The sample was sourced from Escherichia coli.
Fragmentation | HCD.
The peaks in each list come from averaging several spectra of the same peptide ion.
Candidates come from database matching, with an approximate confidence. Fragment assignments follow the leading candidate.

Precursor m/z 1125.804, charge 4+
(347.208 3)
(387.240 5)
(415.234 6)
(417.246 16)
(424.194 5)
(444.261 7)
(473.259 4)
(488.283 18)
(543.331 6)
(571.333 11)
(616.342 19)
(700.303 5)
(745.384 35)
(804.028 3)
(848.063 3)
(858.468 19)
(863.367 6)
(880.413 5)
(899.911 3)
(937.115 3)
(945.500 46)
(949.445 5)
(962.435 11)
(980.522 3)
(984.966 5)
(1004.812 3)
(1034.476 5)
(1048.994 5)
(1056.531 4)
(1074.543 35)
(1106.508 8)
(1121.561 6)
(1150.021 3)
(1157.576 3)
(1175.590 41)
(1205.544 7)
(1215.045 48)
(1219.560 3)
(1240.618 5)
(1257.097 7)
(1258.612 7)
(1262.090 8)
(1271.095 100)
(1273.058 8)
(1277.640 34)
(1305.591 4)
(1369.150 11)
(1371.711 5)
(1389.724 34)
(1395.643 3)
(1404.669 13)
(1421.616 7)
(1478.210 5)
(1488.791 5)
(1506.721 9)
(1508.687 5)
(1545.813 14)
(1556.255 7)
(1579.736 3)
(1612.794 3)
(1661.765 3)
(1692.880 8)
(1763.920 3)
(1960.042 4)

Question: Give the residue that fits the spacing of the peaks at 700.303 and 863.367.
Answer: gap=163.064; residue=tyrosine (Y); residue mass=163.063

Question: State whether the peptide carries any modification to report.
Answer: Yes, record deamidation on N15.

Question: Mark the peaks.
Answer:
y3 +IER 417.25
y4 +A 488.28
y5 +Q 616.34
y6 +E 745.38
y7 +I 858.47
y8 +S 945.50
y8++ 473.26
y9 +E 1074.54
y10 +T 1175.59
y12 +LT 1389.72
y13 +V 1488.79
y14 +G 1545.81
y15 +F 1692.88
y16 +A 1763.92
y18 +PV 1960.04
y18++ 980.52
b5 424.19
b7 +FE 700.30
b8 +Y 863.37
b9 +V 962.44
b14 1305.59
b18 1661.77
b19++ +H 899.91
b20++ +V 949.45
b21++ +A 984.97
b22++ +Q 1048.99
b23++ +D 1106.51
b24++ +S 1150.02
b26++ +EI 1271.10
b28++ +PV 1369.15
b29++ +A 1404.67
b30++ +F 1478.21
b31++ +G 1506.72
b31+++ 1004.81
b32++ +V 1556.26
b33++ +L 1612.79
y9-H2O 1056.53
y10-H2O 1157.58
y12-H2O 1371.71
b25-H2O++ 1205.54
b26-H2O++ 1262.09
int(PVAF) 415.23
int(PVAFGV) 571.33

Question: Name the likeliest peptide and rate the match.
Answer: GGTAHFEYVAGGASN[Deamidated]GLAHVAQDSEIPVAFGVLTTESIEQAIER
Est. probability: 0.99
Not ruled out: none in contention

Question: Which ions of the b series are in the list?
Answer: b5, b7, b8, b9, b14, b18, b19, b20, b21, b22, b23, b24, b26, b28, b29, b30, b31, b32 and b33.

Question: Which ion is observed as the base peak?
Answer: It is b26++ at m/z 1271.095: the first 26 residues (GGTAHFEYVAGGASNGLAHVAQDSEI), charge 2+.

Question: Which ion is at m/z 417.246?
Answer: Ion y3 is the peak at m/z 417.246: the last 3 residues (IER), charge 1+.

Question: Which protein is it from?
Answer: 6,7-dimethyl-8-ribityllumazine synthase (ribE, P61714), residues 85 to 128.